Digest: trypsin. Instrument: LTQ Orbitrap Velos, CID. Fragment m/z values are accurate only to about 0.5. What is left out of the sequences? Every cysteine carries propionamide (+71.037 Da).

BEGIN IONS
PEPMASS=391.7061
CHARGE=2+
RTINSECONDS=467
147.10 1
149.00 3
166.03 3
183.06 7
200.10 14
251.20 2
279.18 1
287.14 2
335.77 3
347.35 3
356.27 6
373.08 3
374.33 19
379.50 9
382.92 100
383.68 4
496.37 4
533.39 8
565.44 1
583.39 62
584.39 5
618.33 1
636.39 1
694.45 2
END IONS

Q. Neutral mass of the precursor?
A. The expression (m/z − 1.00728) × 2 evaluates to 781.398 Da.

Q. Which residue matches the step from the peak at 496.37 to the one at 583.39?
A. Taking the difference yields 87.02, in agreement with serine (S), residue mass 87.03.

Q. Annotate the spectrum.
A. {"147.10": "y(1) +K", "496.37": "y(4) +SYV", "583.39": "y(5) +S", "200.10": "b(2) +AQ", "374.33": "b(4) +SS", "636.39": "b(6) +YV", "347.35": "y(6)-H2O++", "183.06": "b(2)-NH3", "618.33": "b(6)-H2O", "382.92": "precursor-H2O++", "584.39": "y(5) isotope"}

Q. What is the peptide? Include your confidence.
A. AQSSYVK - very strong, 99%

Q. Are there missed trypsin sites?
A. Count: 0.